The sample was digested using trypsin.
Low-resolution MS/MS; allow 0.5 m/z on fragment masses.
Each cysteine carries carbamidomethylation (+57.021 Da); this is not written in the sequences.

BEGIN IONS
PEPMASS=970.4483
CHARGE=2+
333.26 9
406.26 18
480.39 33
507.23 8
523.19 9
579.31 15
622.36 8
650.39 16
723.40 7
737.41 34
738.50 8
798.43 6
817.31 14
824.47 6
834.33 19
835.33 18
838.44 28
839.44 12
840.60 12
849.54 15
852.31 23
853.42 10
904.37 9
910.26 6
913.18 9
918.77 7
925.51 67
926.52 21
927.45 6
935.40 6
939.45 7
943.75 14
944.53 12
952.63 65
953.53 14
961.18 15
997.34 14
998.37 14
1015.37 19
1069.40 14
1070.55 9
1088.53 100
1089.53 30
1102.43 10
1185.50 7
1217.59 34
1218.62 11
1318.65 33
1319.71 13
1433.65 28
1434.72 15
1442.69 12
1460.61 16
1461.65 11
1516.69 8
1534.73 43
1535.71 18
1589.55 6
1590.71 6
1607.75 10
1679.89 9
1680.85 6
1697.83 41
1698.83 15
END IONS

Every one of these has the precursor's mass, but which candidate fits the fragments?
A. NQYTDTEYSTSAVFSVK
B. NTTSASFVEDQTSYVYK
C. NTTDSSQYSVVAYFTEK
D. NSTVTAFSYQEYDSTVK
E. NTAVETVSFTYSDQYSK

Candidate A: NQYTDTEYSTSAVFSVK. b and y ions matched in the spectrum: 24 for A, 1 for B, 1 for C, 1 for D and 1 for E.

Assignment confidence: 99%
Marked peaks: 1088.53 = y10+, 925.51 = y9+, 1534.73 = y14+, 1697.83 = y15+, 1217.59 = y11+, 737.41 = y7+, 1318.65 = y12+, 480.39 = y4+, 1089.53 = y10+ iso1, 1433.65 = y13+, 838.44 = y8+, 852.31 = b7+, 926.52 = y9+ iso1, 1015.37 = b8+, 834.33 = b7-H2O+, 1535.71 = y14+ iso1, 406.26 = b3+, 1460.61 = b13+, 650.39 = y6+, 579.31 = y5+, 1434.72 = y13+ iso1, 849.54 = y15++, 1698.83 = y15+ iso1, 997.34 = b8-H2O+, 1319.71 = y12+ iso1, 1442.69 = b13-H2O+, 839.44 = y8+ iso1, 1218.62 = y11+ iso1, 1461.65 = b13+ iso1, 1102.43 = b9+, 1607.75 = b14+, 853.42 = b7+ iso1, 904.37 = y16-H2O++, 333.26 = y3+, 622.36 = b5+, 507.23 = b4+, 738.50 = y7+ iso1, 1516.69 = y14-H2O+, 1185.50 = b10-H2O+, 723.40 = b6+, 1589.55 = b14-H2O+, 824.47 = a7+